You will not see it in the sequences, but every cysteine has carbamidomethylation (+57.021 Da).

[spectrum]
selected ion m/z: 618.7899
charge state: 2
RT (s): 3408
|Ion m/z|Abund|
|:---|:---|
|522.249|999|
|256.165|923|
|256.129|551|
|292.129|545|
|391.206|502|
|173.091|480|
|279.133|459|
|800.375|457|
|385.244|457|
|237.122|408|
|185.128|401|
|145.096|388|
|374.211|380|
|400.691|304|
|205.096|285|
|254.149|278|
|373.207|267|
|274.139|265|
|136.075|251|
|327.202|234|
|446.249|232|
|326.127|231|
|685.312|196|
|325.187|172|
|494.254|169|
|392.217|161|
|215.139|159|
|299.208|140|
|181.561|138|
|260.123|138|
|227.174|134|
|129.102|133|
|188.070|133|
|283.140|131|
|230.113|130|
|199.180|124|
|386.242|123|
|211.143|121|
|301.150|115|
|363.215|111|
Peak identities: y2 at 279.133, y7 at 800.375, y7(2+) at 400.691, b2 at 173.091, b3 at 274.139, b3-H2O at 256.129, a2 at 145.096, internal-PVG at 254.149, internal-GHM at 326.127, internal-PVGH at 391.206, internal-PVGHM at 522.249, imm(Y) at 136.075
Call: TATYPVGHMPY
Confidence in the match: good
Modifications: none | Mass error: +0.6 ppm | Intensity explained: 44% | From protein: Mineralization regulator ANKH (ANKH, Q9HCJ1) | Position in protein: 280-290 | Order not fixed by the main ion series: T1-A2, P5-M9, P10-Y11

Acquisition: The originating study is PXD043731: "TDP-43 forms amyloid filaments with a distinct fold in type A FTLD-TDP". Species sampled: Homo sapiens. The protease used was chymotrypsin. The measurements used Orbitrap Eclipse as the mass spectrometer and HCD for fragmentation.